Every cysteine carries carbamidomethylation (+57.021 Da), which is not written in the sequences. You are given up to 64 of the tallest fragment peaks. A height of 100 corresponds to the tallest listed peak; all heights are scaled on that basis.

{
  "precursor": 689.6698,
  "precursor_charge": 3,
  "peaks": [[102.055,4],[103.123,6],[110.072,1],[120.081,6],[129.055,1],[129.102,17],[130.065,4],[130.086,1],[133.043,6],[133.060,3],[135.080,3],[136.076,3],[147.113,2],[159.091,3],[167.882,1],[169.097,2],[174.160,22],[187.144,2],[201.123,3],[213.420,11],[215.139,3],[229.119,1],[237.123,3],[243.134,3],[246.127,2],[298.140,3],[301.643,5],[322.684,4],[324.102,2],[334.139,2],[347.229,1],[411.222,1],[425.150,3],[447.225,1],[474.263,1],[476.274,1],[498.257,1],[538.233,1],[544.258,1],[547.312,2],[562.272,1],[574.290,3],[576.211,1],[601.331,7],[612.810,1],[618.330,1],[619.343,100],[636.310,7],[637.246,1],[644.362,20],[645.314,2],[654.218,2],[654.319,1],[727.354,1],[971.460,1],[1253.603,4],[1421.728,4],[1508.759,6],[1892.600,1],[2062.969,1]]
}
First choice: TYCIVTLENDDVPAELSK
How sure: fairly confident
Theoretical neutral mass: 2065.9878 Da | Error: -0.1 ppm | Intensity explained: 22% | Bond coverage: 7 of 17 | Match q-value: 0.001 | Measured neutral mass: 2065.988 Da
Assigned peaks: 102.055 = immonium E, 129.102 = y1-H2O, 130.086 = y1-NH3, 133.043 = immonium C(cam), 136.076 = immonium Y, 147.113 = y1, 237.123 = a2, 322.684 = y6(2+), 347.229 = y3, 425.150 = b3, 476.274 = y4, 538.233 = b4, 547.312 = y5, 644.362 = y6

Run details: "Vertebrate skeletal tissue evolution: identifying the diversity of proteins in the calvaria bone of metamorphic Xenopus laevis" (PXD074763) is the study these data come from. Organism: Xenopus laevis. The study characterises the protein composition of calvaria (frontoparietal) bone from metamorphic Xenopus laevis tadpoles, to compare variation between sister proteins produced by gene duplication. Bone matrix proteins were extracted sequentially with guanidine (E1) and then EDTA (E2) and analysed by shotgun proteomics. Recorded for this sample: material: calvaria bone (frontoparietal); time: stage NF60 (metamorphic tadpole). Cleaved with trypsin. Source instrument: Q Exactive HF-X. Multiply charged fragments may be listed at their singly charged m/z, since the data were charge-deconvoluted.